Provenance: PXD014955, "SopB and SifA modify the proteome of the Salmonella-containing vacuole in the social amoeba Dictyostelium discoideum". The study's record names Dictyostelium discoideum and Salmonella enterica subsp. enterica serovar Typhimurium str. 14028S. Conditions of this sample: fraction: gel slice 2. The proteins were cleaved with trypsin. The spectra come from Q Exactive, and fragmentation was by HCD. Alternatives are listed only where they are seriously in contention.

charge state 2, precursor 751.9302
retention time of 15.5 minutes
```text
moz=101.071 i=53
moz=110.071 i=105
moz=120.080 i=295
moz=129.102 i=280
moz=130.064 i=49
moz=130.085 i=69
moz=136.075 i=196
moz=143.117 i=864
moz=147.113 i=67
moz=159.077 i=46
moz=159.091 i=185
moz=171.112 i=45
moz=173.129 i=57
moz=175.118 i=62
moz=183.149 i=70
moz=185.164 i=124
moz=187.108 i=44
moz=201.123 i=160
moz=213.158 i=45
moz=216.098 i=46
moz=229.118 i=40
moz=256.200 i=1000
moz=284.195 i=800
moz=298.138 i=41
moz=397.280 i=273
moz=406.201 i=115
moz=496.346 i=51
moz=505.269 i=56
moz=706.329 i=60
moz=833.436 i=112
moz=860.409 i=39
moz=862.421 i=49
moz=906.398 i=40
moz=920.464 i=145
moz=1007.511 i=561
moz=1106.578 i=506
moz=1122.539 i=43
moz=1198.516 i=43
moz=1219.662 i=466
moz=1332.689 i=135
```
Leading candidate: [Carbamidomethyl]-LLIVSSSQLVGSSR
Confidence: likely, 80%
Close rivals: none
Interpreted peaks: 256.200 = a2, 143.117 = a1, 284.195 = b2, 1007.511 = y10, 1106.578 = y11, 1219.662 = y12, 397.280 = b3, 920.464 = y9, 185.164 = internal-IV-CO, 406.201 = y4, 833.436 = y8, 175.118 = y1, 505.269 = y5, 101.071 = immonium Q, 496.346 = b4, 216.098 = internal-SQ, 171.112 = b1, 213.158 = internal-IV, 187.108 = internal-VS